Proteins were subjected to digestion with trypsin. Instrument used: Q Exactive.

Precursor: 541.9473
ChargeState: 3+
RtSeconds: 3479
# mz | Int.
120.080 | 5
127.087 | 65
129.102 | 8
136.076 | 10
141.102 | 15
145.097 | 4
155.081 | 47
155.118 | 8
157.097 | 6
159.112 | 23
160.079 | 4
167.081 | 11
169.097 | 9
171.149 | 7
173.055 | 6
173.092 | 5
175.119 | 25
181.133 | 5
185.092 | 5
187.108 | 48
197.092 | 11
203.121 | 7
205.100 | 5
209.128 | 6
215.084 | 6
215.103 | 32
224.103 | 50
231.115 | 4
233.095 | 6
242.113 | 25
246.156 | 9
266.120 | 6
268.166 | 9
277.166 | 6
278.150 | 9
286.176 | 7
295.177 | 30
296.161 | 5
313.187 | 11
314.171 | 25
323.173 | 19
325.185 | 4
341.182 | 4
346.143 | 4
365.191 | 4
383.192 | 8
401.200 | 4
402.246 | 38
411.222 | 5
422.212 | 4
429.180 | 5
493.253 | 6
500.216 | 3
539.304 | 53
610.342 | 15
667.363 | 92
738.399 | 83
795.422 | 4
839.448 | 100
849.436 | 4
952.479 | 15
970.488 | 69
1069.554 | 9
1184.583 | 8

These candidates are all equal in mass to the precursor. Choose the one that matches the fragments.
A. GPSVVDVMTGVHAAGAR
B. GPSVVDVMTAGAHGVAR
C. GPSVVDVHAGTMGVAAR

Choose B, GPSVVDVMTAGAHGVAR. In terms of matched b and y ions, the counts are 10 for A, 14 for B and 8 for C.

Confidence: 0.99
Identified fragments: y1 (175.119) | y2 (246.156) | y4 (402.246) | y5 (539.304) | y6 (610.342) | y7 (667.363) | y8 (738.399) | y9 (839.448) | y10 (970.488) | y11 (1069.554) | y12 (1184.583) | b2 (155.081) | b3 (242.113) | b4 (341.182) | y9-H2O++ (411.222) | y10-H2O (952.479) | b3-H2O (224.103) | b4-H2O (323.173) | a2 (127.087) | a4 (313.187) | int. GV-CO (129.102) | int. TA-CO (145.097) | int. GV (157.097) | int. SV-CO (159.112) | int. PS-H2O (167.081) | int. SV-H2O (169.097) | int. TA (173.092) | int. PS (185.092) | int. SV (187.108) | int. VM-CO (203.121) | int. MT-CO (205.100) | int. MT-H2O (215.084) | int. VD (215.103) | int. VM (231.115) | int. MT (233.095) | int. SVV-H2O (268.166) | int. SVV (286.176) | int. VVD (314.171) | int. DVM (346.143) | int. AHGV (365.191) | int. SVVD (401.200)